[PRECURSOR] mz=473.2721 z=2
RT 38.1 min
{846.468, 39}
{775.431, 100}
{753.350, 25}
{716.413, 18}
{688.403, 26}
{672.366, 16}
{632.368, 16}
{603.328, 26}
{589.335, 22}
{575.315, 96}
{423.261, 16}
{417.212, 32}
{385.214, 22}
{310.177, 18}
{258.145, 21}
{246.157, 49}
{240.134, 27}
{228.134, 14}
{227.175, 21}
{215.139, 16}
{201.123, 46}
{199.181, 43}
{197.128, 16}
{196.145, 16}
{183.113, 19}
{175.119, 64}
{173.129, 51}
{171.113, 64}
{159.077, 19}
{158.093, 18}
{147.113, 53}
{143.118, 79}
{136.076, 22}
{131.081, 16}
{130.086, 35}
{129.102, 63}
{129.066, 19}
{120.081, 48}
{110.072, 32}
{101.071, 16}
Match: VASISLEAR [high, 99%]
Molecular formula: C40H72N12O14
Calculated mass: 944.5291 Da
Mass error: +0.6 ppm
Bond coverage: 6 of 8
Neutral mass: 944.530 Da
Ions assigned:
{846.468, 39} y8
{775.431, 100} y7
{753.350, 25} unknown
{716.413, 18} unknown
{688.403, 26} y6
{672.366, 16} unknown
{632.368, 16} unknown
{603.328, 26} unknown
{589.335, 22} unknown
{575.315, 96} y5
{423.261, 16} unknown
{417.212, 32} unknown
{385.214, 22} unknown
{310.177, 18} unknown
{258.145, 21} b3
{246.157, 49} y2
{240.134, 27} b3-H2O
{228.134, 14} unknown
{227.175, 21} unknown
{215.139, 16} unknown
{201.123, 46} int(SI)
{199.181, 43} unknown
{197.128, 16} unknown
{196.145, 16} unknown
{183.113, 19} int(SI-H2O)
{175.119, 64} y1
{173.129, 51} int(SI-CO)
{171.113, 64} b2
{159.077, 19} int(AS)
{158.093, 18} y1-NH3
{147.113, 53} unknown
{143.118, 79} a2
{136.076, 22} unknown
{131.081, 16} int(AS-CO)
{130.086, 35} unknown
{129.102, 63} unknown
{129.066, 19} unknown
{120.081, 48} unknown
{110.072, 32} unknown
{101.071, 16} unknown

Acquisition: Sample: Drosophila melanogaster. The digest was prepared with trypsin. Spectra from Q Exactive, fragmentation method HCD.